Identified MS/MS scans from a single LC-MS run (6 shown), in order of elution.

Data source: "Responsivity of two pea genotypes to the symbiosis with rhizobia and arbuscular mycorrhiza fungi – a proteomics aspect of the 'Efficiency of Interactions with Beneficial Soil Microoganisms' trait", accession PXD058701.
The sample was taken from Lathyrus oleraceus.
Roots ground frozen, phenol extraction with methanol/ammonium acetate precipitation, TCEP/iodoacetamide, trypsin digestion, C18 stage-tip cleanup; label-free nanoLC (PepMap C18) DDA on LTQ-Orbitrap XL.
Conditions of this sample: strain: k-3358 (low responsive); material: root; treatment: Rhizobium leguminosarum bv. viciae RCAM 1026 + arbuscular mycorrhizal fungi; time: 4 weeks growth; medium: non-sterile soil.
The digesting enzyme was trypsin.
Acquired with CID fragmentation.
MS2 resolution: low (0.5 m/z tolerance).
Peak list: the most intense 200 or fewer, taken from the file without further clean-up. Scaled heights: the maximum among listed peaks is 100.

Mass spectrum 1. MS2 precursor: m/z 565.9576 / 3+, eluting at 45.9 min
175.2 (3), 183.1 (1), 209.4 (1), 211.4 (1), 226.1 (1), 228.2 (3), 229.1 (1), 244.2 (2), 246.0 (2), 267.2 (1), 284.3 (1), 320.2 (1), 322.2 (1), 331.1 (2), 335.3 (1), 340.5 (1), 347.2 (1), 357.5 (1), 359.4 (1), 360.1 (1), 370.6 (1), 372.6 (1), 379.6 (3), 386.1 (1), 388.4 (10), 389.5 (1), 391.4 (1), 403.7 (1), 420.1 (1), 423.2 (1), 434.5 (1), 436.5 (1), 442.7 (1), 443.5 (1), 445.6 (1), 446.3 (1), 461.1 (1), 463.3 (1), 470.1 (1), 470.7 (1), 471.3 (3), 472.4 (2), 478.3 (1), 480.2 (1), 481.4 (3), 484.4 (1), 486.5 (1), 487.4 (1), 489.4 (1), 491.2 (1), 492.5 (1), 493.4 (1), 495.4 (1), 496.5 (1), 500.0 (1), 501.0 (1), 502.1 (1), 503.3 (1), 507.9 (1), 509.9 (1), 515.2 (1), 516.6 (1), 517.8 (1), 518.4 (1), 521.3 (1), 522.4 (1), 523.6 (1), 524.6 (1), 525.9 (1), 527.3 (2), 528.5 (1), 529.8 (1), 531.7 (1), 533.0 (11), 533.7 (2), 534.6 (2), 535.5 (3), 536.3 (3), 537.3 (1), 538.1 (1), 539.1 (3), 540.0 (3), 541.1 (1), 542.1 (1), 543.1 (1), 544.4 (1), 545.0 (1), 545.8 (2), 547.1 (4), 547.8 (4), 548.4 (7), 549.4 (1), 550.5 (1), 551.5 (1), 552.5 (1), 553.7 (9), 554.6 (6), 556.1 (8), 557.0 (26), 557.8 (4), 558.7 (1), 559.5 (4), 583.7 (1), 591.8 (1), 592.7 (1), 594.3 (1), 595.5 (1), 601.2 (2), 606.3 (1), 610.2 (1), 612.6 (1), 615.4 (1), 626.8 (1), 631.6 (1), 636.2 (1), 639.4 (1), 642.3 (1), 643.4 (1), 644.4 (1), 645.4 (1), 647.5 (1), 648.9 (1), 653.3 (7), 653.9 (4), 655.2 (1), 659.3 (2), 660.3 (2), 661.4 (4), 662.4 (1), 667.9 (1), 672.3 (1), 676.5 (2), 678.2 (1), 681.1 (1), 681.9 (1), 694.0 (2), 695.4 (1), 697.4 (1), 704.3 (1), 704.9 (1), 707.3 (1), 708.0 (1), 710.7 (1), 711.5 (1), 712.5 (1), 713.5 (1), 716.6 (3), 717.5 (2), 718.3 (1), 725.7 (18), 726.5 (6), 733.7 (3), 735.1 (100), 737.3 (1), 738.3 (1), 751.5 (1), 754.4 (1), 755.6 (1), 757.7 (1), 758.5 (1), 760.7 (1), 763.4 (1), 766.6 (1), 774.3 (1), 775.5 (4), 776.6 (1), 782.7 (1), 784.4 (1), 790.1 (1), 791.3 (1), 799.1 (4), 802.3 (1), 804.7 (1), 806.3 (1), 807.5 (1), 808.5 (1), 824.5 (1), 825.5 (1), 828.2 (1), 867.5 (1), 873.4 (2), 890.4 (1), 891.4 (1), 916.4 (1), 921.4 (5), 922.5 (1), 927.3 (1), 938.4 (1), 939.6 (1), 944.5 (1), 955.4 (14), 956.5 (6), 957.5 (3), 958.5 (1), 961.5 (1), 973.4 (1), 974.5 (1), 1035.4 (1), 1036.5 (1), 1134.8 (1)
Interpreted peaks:
b2	228.2
y7(2+)	388.4
y9(2+)	481.4
y14(3+)	533.0
y12(2+)	653.3
y6	661.4
y6+i	662.4
y13-18(2+)	725.7
y13(2+)	735.1
y14(2+)	799.1
b8	921.4
b8+i	922.5
Call: VKYSQEADNPTKSTK
ID confidence: confident
Elemental formula: C72H118N20O27 | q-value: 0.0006

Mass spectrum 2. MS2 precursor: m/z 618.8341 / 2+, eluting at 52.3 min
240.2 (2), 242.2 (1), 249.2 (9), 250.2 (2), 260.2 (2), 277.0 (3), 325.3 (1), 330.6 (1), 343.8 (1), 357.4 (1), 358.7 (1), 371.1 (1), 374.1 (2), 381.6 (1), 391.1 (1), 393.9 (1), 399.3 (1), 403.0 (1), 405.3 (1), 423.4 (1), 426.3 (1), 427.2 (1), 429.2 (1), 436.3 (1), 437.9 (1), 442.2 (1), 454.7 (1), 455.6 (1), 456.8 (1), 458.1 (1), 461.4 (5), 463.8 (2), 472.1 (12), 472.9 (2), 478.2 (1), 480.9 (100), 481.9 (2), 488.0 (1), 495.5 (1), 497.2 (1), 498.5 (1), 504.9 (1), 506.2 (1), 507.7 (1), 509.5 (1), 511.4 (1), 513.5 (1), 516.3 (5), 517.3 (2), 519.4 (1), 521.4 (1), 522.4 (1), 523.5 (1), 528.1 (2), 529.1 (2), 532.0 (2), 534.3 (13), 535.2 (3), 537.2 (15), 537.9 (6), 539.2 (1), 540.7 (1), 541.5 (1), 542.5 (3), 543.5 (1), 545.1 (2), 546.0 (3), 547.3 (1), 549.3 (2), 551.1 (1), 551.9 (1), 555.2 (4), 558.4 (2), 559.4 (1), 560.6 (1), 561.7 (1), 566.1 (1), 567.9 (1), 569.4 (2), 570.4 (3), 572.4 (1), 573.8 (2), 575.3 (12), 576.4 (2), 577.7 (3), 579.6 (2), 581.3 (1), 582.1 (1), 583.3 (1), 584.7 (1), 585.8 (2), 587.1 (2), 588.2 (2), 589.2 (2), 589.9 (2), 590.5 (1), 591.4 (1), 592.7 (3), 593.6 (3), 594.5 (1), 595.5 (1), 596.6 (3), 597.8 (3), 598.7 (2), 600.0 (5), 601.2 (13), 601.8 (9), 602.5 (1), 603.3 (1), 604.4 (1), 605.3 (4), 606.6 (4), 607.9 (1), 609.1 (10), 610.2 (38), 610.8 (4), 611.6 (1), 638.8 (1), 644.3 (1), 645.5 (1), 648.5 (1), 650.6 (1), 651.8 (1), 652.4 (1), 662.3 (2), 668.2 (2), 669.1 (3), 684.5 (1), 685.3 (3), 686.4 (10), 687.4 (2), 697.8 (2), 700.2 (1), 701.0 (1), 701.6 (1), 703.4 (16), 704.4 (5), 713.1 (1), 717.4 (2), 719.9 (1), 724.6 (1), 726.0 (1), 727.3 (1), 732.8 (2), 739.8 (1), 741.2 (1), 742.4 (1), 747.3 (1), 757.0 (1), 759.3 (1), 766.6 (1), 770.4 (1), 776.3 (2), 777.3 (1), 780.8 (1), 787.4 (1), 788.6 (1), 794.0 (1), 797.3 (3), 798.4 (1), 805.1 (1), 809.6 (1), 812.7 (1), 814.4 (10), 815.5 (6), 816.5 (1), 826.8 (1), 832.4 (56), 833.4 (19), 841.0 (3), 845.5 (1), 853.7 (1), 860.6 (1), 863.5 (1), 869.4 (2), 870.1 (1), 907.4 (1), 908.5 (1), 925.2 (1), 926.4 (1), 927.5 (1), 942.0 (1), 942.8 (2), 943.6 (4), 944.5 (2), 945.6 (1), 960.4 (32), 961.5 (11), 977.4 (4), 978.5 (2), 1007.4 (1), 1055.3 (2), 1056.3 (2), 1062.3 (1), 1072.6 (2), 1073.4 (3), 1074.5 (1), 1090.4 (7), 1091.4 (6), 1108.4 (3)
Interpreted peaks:
a2	249.2
b2	277.0
y3	374.1
y4	461.4
y8(2+)	480.9
b4-18	516.3
b4-18+i	517.3
b4	534.3
b4+i	535.2
y5	575.3
y5+i	576.4
precursor-18(2+)	610.2
y6-18	685.3
y6-17	686.4
y6-17+i	687.4
y6	703.4
y6+i	704.4
b6	776.3
b6+i	777.3
y7-18	814.4
y7	832.4
y7+i	833.4
y8	960.4
y8+i	961.5
b8	977.4
b8+i	978.5
Call: YLKEQNSNIK
ID confidence: confident
Elemental formula: C54H89N15O18 | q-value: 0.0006

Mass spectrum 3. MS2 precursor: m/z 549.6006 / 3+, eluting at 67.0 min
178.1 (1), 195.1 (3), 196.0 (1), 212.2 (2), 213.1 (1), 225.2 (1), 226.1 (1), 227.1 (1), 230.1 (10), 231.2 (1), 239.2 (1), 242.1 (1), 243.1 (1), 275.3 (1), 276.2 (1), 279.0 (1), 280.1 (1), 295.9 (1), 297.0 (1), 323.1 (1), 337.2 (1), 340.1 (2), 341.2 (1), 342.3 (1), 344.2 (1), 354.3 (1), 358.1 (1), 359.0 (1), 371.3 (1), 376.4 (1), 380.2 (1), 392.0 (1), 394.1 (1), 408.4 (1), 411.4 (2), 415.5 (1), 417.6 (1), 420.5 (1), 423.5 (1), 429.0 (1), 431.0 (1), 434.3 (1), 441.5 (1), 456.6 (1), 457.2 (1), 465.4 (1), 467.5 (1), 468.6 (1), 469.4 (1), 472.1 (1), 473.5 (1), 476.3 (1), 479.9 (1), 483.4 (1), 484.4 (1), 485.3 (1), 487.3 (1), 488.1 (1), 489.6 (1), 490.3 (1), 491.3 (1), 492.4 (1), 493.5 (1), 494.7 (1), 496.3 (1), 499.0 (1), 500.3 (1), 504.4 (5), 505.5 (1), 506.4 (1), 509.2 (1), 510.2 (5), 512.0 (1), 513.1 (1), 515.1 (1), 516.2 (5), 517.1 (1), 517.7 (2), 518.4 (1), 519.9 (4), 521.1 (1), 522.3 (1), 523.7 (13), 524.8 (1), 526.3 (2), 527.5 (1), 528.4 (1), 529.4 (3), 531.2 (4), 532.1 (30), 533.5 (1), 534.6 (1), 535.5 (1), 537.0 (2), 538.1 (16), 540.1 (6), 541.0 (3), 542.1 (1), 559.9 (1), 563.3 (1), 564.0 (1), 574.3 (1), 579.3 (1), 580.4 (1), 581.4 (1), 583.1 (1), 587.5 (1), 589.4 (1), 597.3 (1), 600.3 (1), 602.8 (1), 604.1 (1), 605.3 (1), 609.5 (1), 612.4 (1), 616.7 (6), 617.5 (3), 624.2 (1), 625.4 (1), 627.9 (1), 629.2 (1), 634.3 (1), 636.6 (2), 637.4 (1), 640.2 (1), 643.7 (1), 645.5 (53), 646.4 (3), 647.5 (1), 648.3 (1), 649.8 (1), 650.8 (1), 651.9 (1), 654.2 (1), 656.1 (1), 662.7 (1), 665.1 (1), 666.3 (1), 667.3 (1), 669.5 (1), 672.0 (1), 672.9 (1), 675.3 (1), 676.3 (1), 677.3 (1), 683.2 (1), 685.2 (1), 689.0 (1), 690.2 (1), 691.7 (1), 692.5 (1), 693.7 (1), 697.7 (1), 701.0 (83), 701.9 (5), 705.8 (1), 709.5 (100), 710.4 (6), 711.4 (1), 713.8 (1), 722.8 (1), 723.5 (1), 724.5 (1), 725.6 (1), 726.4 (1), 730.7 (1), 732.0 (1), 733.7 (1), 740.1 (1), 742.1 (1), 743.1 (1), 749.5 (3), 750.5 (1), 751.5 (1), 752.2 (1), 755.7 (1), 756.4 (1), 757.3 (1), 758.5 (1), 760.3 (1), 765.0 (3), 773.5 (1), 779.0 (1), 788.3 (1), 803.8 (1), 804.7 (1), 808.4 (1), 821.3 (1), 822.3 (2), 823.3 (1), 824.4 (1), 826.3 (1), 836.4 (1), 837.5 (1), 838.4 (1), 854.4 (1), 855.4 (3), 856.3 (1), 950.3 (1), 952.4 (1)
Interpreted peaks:
b2	230.1
b3-18	340.1
y8(2+)	504.4
y13(3+)	516.2
y10(2+)	616.7
y11(2+)	645.5
y12(2+)	709.5
Call: TQQGPQADRNQFEK
ID confidence: fairly confident
Elemental formula: C68H107N23O25 | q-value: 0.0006

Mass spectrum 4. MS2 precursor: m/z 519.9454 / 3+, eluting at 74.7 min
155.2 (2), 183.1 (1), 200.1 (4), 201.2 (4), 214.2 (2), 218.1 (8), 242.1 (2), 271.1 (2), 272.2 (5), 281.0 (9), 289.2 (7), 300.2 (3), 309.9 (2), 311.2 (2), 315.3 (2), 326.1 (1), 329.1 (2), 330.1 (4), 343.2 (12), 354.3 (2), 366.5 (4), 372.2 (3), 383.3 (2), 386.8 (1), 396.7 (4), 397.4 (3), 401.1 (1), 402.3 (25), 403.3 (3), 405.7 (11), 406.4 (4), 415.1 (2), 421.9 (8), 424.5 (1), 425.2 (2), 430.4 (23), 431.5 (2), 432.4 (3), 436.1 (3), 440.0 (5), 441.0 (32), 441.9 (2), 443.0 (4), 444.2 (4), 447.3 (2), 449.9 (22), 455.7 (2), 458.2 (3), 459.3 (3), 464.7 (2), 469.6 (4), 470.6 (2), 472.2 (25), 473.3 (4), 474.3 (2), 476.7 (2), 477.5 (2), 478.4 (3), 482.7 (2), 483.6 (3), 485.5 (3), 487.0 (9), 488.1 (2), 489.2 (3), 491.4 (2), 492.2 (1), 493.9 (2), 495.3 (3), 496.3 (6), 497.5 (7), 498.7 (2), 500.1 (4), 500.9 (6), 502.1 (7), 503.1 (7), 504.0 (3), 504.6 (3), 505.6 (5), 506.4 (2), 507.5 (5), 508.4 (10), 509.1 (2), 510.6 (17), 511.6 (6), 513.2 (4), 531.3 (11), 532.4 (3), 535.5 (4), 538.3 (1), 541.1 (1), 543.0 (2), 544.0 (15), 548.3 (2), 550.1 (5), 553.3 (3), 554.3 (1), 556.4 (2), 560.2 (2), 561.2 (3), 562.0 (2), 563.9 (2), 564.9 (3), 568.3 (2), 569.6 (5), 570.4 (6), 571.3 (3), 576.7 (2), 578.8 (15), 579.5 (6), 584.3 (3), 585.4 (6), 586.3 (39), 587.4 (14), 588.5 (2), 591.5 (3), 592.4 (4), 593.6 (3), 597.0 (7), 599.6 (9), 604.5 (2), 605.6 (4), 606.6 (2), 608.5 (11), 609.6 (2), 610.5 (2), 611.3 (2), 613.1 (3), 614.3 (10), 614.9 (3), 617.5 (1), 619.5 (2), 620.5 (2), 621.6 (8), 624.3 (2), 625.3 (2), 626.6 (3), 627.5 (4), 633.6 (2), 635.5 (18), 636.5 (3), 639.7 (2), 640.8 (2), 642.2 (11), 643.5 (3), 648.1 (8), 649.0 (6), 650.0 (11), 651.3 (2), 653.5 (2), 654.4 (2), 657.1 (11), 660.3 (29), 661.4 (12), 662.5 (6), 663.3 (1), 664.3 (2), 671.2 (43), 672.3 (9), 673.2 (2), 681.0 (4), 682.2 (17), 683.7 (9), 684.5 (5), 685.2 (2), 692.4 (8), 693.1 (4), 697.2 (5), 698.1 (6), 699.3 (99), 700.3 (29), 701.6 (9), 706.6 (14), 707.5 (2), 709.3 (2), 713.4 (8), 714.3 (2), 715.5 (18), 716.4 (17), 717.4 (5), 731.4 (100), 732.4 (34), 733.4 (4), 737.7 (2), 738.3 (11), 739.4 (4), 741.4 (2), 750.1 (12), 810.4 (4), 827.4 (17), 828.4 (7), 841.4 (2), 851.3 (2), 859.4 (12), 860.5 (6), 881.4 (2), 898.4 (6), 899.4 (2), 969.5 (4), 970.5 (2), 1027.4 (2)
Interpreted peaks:
y2	218.1
y3	289.2
b3	343.2
y4	402.3
y4+i	403.3
y8(2+)	430.4
b8-18(2+)	441.0
b8(2+)	449.9
b4	472.2
b4+i	473.3
y9(2+)	487.0
y5	531.3
y5+i	532.4
y10(2+)	544.0
b10(2+)	578.8
b5	586.3
b5+i	587.4
y11(2+)	608.5
b11(2+)	635.5
y6	660.3
y6+i	661.4
b12(2+)	671.2
b6	699.3
b6+i	700.3
y13(2+)	701.6
b13(2+)	706.6
y7	731.4
y7+i	732.4
b7	827.4
b7+i	828.4
y8	859.4
y8+i	860.5
b8	898.4
b8+i	899.4
Call: RGEENLKAEEIAAK
ID confidence: confident
Elemental formula: C65H112N20O24 | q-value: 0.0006

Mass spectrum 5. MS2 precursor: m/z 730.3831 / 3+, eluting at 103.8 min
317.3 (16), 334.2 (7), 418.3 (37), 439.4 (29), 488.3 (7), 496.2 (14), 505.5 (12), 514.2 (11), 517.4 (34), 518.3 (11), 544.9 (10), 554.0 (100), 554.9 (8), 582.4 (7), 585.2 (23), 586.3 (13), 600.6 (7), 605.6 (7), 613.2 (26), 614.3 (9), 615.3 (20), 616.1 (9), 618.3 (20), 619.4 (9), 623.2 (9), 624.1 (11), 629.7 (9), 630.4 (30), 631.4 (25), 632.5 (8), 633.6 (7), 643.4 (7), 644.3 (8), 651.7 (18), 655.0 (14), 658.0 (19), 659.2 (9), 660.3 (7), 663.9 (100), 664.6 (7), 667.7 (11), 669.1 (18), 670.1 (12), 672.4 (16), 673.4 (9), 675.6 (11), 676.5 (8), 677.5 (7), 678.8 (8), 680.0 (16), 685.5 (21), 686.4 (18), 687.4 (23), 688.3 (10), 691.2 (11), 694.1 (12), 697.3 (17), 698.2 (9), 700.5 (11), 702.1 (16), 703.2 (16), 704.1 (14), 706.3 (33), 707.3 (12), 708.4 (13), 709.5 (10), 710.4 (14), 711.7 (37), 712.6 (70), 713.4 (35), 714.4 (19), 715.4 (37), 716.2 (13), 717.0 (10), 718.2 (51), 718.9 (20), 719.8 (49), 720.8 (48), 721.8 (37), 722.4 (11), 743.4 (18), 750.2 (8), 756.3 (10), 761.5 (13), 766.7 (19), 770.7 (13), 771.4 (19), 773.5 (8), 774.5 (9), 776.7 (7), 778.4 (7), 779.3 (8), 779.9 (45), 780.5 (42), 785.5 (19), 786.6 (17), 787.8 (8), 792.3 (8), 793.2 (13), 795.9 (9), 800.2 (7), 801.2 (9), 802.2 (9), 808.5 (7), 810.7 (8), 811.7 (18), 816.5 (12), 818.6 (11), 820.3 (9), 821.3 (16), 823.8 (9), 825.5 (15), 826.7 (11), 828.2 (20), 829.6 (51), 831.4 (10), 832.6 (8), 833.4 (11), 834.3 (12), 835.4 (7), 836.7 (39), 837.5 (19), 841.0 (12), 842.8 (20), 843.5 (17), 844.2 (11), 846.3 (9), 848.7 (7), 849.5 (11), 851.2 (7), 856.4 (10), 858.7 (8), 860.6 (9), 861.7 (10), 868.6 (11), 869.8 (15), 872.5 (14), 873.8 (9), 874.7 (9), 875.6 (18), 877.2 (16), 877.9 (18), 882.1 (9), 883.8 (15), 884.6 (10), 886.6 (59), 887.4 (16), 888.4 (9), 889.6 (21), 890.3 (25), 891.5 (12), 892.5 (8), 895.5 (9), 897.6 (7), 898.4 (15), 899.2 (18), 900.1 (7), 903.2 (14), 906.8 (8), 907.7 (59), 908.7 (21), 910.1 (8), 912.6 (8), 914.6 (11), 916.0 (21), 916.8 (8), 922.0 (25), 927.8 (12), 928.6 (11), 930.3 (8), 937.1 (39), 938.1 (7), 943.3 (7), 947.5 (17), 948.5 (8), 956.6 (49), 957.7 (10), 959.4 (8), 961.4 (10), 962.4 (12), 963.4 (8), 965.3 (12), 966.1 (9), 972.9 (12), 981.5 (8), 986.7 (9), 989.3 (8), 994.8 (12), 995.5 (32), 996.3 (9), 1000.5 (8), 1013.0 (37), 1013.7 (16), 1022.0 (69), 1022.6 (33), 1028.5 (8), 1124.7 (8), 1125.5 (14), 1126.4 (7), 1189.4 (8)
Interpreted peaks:
y3	317.3
y4	418.3
y5	517.4
y5+i	518.3
y6	630.4
y13(2+)	715.4
y7	743.4
y14(2+)	779.9
y15(2+)	829.6
y8	872.5
b16(2+)	886.6
y16(2+)	903.2
b17(2+)	937.1
b18-18(2+)	956.6
b9	959.4
y18(2+)	995.5
y9	1000.5
b19-18(2+)	1013.0
b19(2+)	1022.0
b11	1189.4
Call: EAPSFVEQATEQEILVTGIK
ID confidence: confident
Elemental formula: C97H157N23O34 | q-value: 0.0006

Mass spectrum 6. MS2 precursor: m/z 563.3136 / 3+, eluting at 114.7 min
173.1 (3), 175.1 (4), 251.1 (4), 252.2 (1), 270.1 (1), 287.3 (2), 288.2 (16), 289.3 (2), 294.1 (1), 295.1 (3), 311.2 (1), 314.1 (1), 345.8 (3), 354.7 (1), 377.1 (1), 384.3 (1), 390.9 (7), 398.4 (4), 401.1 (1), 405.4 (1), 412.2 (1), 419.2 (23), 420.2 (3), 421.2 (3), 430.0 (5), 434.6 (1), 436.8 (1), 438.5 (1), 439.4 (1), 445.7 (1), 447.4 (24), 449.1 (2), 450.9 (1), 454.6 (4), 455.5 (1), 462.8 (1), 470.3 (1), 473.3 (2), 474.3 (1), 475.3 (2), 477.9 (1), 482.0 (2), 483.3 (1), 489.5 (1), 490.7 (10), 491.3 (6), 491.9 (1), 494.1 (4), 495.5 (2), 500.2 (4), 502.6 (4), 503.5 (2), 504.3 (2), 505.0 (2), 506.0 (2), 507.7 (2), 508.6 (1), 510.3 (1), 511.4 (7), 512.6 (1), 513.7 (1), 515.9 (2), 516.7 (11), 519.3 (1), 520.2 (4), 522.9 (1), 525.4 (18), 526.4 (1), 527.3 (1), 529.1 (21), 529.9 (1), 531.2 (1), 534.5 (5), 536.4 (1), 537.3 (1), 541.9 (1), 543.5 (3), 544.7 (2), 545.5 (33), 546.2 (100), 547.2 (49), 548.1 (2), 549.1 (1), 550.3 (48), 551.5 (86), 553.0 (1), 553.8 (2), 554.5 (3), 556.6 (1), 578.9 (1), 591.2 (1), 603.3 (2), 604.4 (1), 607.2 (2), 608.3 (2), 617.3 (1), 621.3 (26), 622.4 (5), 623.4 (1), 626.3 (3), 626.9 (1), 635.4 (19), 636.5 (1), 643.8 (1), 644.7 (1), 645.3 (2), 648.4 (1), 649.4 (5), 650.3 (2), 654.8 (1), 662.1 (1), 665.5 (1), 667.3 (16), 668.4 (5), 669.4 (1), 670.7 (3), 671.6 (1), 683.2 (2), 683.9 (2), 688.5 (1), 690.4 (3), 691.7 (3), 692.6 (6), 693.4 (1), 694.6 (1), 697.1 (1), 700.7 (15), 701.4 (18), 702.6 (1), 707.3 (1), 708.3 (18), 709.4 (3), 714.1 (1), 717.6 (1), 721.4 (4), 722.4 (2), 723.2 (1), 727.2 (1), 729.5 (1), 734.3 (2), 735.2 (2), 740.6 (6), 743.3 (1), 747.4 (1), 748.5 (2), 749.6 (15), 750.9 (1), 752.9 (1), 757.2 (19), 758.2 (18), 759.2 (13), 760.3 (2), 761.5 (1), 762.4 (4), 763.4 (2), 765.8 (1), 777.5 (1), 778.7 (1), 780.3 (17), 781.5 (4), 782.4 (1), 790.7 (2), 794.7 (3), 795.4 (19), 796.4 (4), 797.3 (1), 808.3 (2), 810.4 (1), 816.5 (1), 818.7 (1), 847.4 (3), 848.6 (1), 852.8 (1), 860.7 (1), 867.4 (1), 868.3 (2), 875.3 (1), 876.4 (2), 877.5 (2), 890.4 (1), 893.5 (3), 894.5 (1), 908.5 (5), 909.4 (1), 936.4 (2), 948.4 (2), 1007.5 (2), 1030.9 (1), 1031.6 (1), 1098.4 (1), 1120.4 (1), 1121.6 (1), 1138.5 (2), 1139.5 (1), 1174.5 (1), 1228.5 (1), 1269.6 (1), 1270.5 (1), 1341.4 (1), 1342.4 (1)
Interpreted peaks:
b2	173.1
y1	175.1
y2	288.2
b8(2+)	390.9
y3	419.2
y3+i	420.2
b9(2+)	447.4
b10(2+)	490.7
y9(2+)	511.4
b11-18(2+)	525.4
b11(2+)	534.5
y4	550.3
y5	621.3
y5+i	622.4
b13-18(2+)	626.3
b13(2+)	635.4
b7-18	649.4
b7-18+i	650.3
b7	667.3
b7+i	668.4
y6-18	690.4
b14(2+)	700.7
y13(2+)	701.4
y6	708.3
y6+i	709.4
y14-18(2+)	749.6
b15(2+)	757.2
b8-18	762.4
b8	780.3
b8+i	781.5
y7	795.4
y7+i	796.4
b9	893.5
b9+i	894.5
y8	908.5
y8+i	909.4
Call: TANPVALLLSSAMMLR
ID confidence: confident
Elemental formula: C73H130N20O21S2 | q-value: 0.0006